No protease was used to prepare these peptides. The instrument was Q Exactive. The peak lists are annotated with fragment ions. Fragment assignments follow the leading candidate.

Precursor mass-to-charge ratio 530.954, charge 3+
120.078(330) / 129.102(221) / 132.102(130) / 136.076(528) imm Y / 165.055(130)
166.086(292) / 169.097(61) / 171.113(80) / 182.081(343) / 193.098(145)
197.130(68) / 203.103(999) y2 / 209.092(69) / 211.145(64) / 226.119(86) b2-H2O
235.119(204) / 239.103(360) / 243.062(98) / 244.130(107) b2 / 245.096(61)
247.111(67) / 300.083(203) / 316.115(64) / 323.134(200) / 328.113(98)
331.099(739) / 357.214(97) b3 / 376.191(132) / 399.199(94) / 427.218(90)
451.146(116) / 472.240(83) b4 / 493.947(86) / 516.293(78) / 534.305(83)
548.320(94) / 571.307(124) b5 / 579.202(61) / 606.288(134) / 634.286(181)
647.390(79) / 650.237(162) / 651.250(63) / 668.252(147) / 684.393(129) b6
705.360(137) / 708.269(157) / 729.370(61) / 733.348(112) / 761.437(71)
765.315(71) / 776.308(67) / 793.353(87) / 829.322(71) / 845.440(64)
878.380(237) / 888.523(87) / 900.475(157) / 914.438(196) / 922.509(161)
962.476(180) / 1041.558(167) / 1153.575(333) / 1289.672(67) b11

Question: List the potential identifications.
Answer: DKIDVIKQADYVPS (confidence 99%)

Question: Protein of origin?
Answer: Guanine nucleotide-binding protein G(s) subunit alpha isoforms short (GNAS, P63092), residues 180 to 193.

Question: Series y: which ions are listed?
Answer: y2.

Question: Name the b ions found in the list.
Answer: b2, b3, b4, b5, b6 and b11.

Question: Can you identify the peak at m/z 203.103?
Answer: Ion y2 is the peak at m/z 203.103: the last 2 residues (PS), charge 1+.